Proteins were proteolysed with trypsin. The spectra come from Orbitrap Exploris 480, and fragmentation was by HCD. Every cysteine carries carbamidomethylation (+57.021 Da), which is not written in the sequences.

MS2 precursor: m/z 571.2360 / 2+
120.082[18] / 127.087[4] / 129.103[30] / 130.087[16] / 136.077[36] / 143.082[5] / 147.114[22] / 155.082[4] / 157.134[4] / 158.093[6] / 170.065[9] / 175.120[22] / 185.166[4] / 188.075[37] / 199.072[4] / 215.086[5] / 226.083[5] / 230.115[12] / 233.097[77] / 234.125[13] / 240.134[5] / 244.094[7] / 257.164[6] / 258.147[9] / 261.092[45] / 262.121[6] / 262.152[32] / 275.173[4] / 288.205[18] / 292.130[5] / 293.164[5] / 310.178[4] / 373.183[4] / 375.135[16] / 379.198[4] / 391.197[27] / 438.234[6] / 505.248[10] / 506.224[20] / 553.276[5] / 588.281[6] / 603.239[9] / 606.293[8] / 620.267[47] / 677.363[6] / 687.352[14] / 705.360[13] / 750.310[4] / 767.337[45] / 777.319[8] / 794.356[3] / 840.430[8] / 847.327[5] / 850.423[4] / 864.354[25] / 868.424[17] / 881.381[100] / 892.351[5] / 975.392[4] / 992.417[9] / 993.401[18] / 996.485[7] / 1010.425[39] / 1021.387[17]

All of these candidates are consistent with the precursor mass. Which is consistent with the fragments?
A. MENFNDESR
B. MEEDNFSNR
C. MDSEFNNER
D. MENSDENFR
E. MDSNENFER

A - MENFNDESR.

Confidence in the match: 99%
Annotation: y1+ at 175.120 | y2+ at 262.152 | y3+ at 391.197 | y4+ at 506.224 | y5+ at 620.267 | y6+ at 767.337 | y7+ at 881.381 | y8+ at 1010.425 | b2+ at 261.092 | b3+ at 375.135 | y1-NH3+ at 158.093 | y3-H2O+ at 373.183 | y5-NH3+ at 603.239 | y6-NH3+ at 750.310 | y7-NH3+ at 864.354 | y8-H2O+ at 992.417 | y8-NH3+ at 993.401 | a2+ at 233.097 | EN-H2O internal at 226.083 | NF-CO internal at 234.125 | EN internal at 244.094 | NF internal at 262.121 | immonium F at 120.082